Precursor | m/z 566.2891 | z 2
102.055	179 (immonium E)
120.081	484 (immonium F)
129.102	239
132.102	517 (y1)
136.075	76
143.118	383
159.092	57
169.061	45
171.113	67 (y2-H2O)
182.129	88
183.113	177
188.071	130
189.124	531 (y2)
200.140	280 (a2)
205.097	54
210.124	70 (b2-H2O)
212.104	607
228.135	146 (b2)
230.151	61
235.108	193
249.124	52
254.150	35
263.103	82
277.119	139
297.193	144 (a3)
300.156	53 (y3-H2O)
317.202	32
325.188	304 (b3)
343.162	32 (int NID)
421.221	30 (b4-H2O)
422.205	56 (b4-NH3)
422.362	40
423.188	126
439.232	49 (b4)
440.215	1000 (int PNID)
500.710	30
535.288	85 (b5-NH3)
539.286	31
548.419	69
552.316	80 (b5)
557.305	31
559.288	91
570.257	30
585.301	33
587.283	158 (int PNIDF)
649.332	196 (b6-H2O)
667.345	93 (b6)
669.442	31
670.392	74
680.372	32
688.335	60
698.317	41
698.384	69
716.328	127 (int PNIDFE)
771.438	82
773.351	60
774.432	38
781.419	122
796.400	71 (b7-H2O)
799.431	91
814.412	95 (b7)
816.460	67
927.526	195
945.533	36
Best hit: QVPNIDFEGL [99%]
Mods: none; Elemental formula: C51H78N12O17; Mass error: +2.5 ppm; Cleavages seen: 8 of 9; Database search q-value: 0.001; Source protein: Dynamin-binding protein (DNMBP, Q6XZF7); Organism: Homo sapiens; Observed mass: 1130.564 Da

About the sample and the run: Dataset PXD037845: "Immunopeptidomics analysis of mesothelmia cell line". Species sampled: Homo sapiens. Measurement was carried out with no protease digestion. The instrument used was Orbitrap Fusion.